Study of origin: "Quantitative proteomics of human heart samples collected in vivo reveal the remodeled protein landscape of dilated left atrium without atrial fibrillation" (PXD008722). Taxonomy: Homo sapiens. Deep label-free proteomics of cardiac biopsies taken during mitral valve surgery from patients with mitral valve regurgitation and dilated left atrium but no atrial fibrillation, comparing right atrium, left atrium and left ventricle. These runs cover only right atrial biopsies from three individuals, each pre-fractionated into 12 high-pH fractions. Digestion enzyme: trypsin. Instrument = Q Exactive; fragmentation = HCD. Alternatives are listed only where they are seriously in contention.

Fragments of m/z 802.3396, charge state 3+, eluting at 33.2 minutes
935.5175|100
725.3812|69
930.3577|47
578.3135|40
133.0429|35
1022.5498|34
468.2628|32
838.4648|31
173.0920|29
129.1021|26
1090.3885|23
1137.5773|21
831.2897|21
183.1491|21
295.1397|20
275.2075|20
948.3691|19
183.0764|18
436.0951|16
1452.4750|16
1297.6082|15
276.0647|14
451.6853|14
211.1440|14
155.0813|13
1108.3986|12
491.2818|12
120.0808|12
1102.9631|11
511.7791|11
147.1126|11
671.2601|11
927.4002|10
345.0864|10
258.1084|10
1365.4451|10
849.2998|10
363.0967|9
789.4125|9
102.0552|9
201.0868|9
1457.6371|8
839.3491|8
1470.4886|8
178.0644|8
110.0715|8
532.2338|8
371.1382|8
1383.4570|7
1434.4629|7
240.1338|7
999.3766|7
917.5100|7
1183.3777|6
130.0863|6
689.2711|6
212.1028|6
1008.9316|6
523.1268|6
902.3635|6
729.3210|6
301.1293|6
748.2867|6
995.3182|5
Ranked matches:
#1 EAGMYHC(cam)VC(cam)C(cam)DSPLFSSEKK (99%)
PTMs: carbamidomethylation on C7, carbamidomethylation on C9 and carbamidomethylation on C10 | Formula: C100H153N27O34S4 | Explained intensity: 87% | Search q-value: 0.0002 | Protein match: Methionine-R-sulfoxide reductase B2, mitochondrial (MSRB2, Q9Y3D2) | Protein positions: 84-103 | Precursor neutral mass: 2403.997 Da | Stretches of unproven order: E1-A2, S17-E18
Peak identities:
935.5175|100 y8
725.3812|69 y6
930.3577|47 b8-H2O
578.3135|40 y5
133.0429|35 C(cam) immonium
1022.5498|34 y9
468.2628|32 y8++
838.4648|31 y7
173.0920|29 a2
129.1021|26 y1-H2O
1090.3885|23 b9-H2O
1137.5773|21 y10
831.2897|21 b7-H2O
183.1491|21 int. PL-CO
295.1397|20 none
275.2075|20 y2
948.3691|19 b8
183.0764|18 b2-H2O
436.0951|16 int. C(cam)C(cam)D
1452.4750|16 b12-H2O
1297.6082|15 y11
276.0647|14 int. C(cam)D
451.6853|14 none
211.1440|14 int. PL
155.0813|13 none
1108.3986|12 b9
491.2818|12 y4
120.0808|12 F immonium
1102.9631|11 y18++
511.7791|11 y9++
147.1126|11 y1
671.2601|11 b6-H2O
927.4002|10 y15++
345.0864|10 int. C(cam)DS-H2O
258.1084|10 b3
1365.4451|10 b11-H2O
849.2998|10 b7
363.0967|9 int. C(cam)DS
789.4125|9 none
102.0552|9 a1
201.0868|9 b2
1457.6371|8 y12
839.3491|8 none
1470.4886|8 b12
178.0644|8 none
110.0715|8 H immonium
532.2338|8 none
371.1382|8 b4-H2O
1383.4570|7 b11
1434.4629|7 none
240.1338|7 none
999.3766|7 none
917.5100|7 y8-H2O
1183.3777|6 none
130.0863|6 y1-NH3
689.2711|6 b6
212.1028|6 none
1008.9316|6 y16++
523.1268|6 int. C(cam)C(cam)DS
902.3635|6 none
729.3210|6 y12++
301.1293|6 int. YH
748.2867|6 none
995.3182|5 none